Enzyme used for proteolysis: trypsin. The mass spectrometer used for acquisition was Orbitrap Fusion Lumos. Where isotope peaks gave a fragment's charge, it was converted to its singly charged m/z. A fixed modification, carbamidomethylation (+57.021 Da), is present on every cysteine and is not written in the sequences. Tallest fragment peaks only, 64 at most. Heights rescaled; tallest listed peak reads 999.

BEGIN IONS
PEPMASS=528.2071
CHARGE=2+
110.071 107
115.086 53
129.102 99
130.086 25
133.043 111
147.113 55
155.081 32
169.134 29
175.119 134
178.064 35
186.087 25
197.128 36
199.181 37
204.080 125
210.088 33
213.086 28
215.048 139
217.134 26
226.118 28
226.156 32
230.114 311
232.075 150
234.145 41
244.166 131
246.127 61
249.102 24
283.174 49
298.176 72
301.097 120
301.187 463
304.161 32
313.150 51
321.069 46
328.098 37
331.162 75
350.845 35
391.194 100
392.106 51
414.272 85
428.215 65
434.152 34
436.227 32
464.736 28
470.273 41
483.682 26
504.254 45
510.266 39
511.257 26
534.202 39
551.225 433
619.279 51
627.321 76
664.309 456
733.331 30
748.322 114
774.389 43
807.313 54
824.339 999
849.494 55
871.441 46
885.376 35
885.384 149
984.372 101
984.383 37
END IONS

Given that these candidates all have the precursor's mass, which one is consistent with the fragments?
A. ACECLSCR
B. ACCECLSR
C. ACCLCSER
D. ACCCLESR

The peptide is ACCLCSER (C).

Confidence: confident
What each peak is: 175.119 = y1, 304.161 = y2, 391.194 = y3, 551.225 = y4, 664.309 = y5, 824.339 = y6, 984.372 = y7, 232.075 = b2, 392.106 = b3, 534.202 = y4-NH3, 807.313 = y6-NH3, 483.682 = y7-H2O++, 204.080 = a2, 321.069 = CC internal, 434.152 = CCL internal, 133.043 = immonium C(cam)